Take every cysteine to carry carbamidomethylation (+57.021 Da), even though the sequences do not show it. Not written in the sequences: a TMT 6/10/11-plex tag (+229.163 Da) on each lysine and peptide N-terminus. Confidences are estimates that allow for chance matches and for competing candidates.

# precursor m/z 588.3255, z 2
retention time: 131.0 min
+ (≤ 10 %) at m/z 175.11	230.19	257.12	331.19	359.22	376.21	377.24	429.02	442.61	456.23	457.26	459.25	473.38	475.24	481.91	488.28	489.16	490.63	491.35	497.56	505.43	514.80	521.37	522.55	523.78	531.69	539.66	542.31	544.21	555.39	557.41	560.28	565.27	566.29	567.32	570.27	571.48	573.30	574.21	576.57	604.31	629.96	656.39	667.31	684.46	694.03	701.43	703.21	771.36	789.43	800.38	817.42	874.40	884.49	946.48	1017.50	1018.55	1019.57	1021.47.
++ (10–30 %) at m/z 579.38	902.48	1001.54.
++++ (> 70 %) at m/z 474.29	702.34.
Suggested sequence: EDLDSLVR
Confidence in the match: secure, 99%
Other possibilities: none in contention
Chemical formula: C47[13C]4H87N12[15N]O18
Precursor mass error: -2.7 ppm
Share of listed intensity explained: 68%
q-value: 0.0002
Source protein: L-xylulose reductase (Dcxr, Q920P0)
Taxon: Rattus norvegicus
Order taken from the database: D2-S5
Annotated peaks: 702.34 = y6 or b4, 474.29 = y4 or b2, 579.38 = precursor-H2O++, 902.48 = b6, 1001.54 = b7, 570.27 = b3-NH3, 789.43 = b5, 817.42 = y7, 884.49 = b6-H2O, 175.11 = y1, 359.22 = b1, 771.36 = b5-H2O, 257.12 = y2-NH3

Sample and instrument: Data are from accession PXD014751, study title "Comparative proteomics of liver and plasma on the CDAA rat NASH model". Organism of origin: Rattus norvegicus. Sample details: strain: Han Wistar (RjHan:WI); time: 12 weeks on diet; diet: CDAA and CSAA animals mixed in one TMT plex. Proteolytic enzyme: trypsin. Mass spectrometer: Orbitrap Fusion Lumos. Fragmentation method: CID. Fragments were measured at unit resolution, so match them within 0.5 m/z.